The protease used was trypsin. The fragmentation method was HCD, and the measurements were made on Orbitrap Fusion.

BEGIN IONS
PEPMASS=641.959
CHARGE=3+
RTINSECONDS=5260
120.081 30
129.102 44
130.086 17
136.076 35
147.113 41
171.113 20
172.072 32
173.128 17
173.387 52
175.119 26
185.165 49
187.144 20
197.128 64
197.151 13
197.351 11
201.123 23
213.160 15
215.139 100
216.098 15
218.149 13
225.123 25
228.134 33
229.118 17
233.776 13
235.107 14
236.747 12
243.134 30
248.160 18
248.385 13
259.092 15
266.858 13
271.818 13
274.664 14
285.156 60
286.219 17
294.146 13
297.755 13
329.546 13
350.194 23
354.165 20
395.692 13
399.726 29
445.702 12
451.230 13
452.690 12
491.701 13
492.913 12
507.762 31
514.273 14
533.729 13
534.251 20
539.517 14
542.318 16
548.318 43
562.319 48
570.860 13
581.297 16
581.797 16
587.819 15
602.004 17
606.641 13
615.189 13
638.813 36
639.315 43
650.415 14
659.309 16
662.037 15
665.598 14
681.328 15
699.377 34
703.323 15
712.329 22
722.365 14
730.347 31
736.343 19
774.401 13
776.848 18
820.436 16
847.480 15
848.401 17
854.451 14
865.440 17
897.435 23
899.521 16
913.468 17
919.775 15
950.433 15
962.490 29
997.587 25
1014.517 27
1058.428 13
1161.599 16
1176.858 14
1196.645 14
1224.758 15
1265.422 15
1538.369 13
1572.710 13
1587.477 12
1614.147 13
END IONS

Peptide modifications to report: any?
Yes, list oxidation on M5.

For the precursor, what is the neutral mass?
M = (m/z − 1.00728) × 3 = 1922.855 Da.

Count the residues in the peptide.
The peptide has 17 residues.

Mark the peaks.
147.11 y1 +K, 248.16 y2 +T, 562.32 y6, 699.38 y7 +H, 350.19 y7++, 399.73 y8++ +V, 913.47 y9 +D, 1014.52 y10 +T, 507.76 y10++, 1161.60 y11 +F, 581.30 y11++, 638.81 y12++ +D, 712.33 y13++ +M[Oxidation], 776.85 y14++ +E, 243.13 b2 +EL, 129.10 y1-H2O, 130.09 y1-NH3, 201.12 y4-NH3++, 703.32 y13-H2O++, 225.12 b2-H2O, 354.17 b3-H2O, 215.14 a2, 120.08 imm(F), 581.80 y11++ 13C, 639.32 y12++ 13C

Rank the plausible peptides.
  ELEEM[Oxidation]DFTDVHGSGLTK (99%)

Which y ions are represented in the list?
y1, y2, y6, y7, y8, y9, y10, y11, y12, y13 and y14.

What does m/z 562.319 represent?
Peak at m/z 562.319, assigned y6: the last 6 residues (GSGLTK), charge 1+.

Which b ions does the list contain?
b2.